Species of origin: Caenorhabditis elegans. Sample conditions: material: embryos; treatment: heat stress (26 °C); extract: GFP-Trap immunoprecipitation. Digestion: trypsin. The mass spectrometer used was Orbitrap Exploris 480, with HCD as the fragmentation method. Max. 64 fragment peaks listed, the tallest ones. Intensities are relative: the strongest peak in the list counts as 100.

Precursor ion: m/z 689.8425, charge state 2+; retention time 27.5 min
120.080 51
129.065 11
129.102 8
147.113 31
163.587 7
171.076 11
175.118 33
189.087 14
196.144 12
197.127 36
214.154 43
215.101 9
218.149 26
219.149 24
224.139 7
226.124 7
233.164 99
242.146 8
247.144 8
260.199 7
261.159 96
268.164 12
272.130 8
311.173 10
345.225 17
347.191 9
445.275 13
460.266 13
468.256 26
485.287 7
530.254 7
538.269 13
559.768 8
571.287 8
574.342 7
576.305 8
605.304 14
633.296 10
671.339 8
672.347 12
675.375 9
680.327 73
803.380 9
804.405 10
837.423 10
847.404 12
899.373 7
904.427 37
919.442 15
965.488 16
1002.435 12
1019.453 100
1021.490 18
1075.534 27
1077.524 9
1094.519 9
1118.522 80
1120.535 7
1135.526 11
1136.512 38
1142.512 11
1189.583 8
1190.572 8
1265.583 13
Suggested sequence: IFVDGNQC[Carbamidomethyl]GQIK
Confidence in the match: secure, 99%
Other contenders: n/a
Monoisotopic mass: 1377.6711 Da; Explained intensity: 49%; Backbone bonds with an ion: 9 of 11; Source protein: Dynein axonemal light chain 1 (ccep-97, O16366); Location: 577-588; Protein's organism: Caenorhabditis elegans
What each peak is:
m/z 1019.453: y9+
m/z 233.164: a2+
m/z 261.159: b2+
m/z 1118.522: y10+
m/z 120.080: immonium F
m/z 904.427: y8+
m/z 147.113: y1+
m/z 219.149: internal-FV-CO
m/z 605.304: y5+
m/z 445.275: y4+
m/z 1265.583: y11+
m/z 847.404: y7+
m/z 1002.435: y9-NH3+
m/z 633.296: y11++
m/z 215.101: internal-VD
m/z 129.102: y1-H2O+
m/z 247.144: internal-FV
m/z 559.768: y10++
m/z 260.199: y2+